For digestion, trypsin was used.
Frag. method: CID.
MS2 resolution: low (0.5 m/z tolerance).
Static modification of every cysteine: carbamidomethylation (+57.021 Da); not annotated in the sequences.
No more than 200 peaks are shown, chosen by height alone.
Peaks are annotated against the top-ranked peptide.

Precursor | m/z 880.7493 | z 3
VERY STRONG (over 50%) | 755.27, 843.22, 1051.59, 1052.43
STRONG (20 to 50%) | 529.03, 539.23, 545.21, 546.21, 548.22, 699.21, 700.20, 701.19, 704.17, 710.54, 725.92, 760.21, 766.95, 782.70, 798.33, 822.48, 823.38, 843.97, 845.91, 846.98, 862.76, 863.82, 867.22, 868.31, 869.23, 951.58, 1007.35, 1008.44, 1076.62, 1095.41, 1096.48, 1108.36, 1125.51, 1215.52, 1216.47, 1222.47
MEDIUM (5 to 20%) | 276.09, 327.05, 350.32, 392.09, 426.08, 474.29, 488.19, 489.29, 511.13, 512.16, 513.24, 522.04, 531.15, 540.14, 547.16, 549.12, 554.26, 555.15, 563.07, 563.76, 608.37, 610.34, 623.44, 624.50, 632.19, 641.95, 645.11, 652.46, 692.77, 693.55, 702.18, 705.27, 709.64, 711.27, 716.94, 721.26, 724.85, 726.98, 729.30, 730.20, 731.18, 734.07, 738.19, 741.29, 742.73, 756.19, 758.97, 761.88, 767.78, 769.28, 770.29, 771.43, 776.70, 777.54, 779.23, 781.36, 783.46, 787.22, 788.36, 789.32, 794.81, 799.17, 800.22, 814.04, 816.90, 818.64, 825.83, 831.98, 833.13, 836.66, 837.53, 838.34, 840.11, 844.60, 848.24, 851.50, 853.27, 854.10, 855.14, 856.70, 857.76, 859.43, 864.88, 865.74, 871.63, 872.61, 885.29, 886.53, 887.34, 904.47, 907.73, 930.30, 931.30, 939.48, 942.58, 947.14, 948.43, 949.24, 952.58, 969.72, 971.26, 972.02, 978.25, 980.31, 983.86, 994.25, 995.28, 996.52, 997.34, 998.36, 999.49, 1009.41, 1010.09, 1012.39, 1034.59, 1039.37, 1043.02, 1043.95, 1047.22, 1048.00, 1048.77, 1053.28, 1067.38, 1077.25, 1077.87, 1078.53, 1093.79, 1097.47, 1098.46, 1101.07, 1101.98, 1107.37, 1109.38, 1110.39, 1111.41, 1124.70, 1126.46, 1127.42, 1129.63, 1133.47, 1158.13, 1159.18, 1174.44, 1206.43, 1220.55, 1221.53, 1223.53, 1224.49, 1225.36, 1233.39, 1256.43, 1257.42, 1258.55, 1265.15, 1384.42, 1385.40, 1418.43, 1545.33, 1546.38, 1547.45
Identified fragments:
| m/z | ion |
|---|---|
| 392.09 | y3 |
| 529.03 | y4 |
| 539.23 | b5 |
| 540.14 | b5 iso1 |
| 548.22 | y10^2 |
| 692.77 | y12^2 |
| 699.21 | y6 |
| 798.33 | y7 |
| 799.17 | y7 iso1 |
| 822.48 | y15^2 |
| 843.22 | y23^3 |
| 885.29 | y8 |
| 951.58 | y17^2 |
| 998.36 | y9 |
| 1008.44 | y18^2 |
| 1051.59 | y19^2 |
| 1095.41 | y10 |
| 1096.48 | y10 iso1 |
| 1101.07 | y20^2 |
| 1108.36 | b11-NH3 |
| 1109.38 | b11-NH3 iso1 |
| 1125.51 | b11 |
| 1126.46 | b11 iso1 |
| 1158.13 | y21^2 |
| 1215.52 | y22^2 |
| 1224.49 | y11 |
| 1233.39 | b23^2 |
| 1256.43 | b12 |
| 1257.42 | b12 iso1 |
Leading candidate: LPDNVSLEEGAMCEPLSVGLHGCR - fair, 75% or LPDNVSLEEGAMCEPLSVGVHACR - speculative, 20%
More than one peptide fits the precursor and some of the fragments.
Neutral mass: 2639.226 Da